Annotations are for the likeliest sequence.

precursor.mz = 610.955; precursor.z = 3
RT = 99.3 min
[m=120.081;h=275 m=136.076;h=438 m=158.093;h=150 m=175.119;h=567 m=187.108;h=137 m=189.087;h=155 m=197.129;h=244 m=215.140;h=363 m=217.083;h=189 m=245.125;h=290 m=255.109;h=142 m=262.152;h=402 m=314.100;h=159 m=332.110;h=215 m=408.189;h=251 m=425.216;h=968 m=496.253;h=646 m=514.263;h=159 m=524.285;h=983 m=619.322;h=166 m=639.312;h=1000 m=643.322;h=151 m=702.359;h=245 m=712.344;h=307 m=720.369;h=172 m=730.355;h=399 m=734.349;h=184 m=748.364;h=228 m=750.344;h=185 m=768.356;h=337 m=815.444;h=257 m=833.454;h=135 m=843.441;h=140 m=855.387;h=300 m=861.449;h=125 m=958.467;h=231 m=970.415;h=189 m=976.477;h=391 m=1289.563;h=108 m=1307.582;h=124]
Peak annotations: y1 +R (175.119), y2 +S (262.152), y3 +Y (425.216), y4 +V (524.285), y5 +D (639.312), y6 +E (768.356), y7 +S (855.387), y8 +D (970.415), b4 (514.263), b6 +FS (748.364), b7 +L (861.449), b8 +D (976.477), b11 +SED (1307.582), y1-NH3 (158.093), y2-NH3 (245.125), y3-NH3 (408.189), y6-H2O (750.344), b4-H2O (496.253), b5-H2O (643.322), b6-H2O (730.355), b7-H2O (843.441), b8-H2O (958.467), b11-H2O (1289.563), a2 (215.140), a6 (720.369), a7 (833.454), internal SE-CO (189.087), internal SE (217.083), internal DSE-H2O (314.100), internal DSE (332.110), immonium F (120.081), immonium Y (136.076)
Possible identities:
* ELDRFSLDSEDVYSR (99%)
Molecular formula: C78H119N21O30
Intensity explained: 86%
Backbone bonds with an ion: 10 of 14
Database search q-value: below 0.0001
Protein match: SH3 and multiple ankyrin repeat domains protein 2 (Shank2, Q80Z38)
Location: 581-595
Organism: Mus musculus
Neutral mass: 1829.843 Da

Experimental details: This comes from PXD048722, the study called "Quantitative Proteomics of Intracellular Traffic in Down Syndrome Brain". Sample source (organism): Mus musculus. Sample details: strain: Ts65Dn x B6C3F1 offspring; material: cerebral cortex synaptic fraction; extract: Triton-insoluble synaptic fraction. For digestion, trypsin was used. Acquired on Orbitrap Fusion.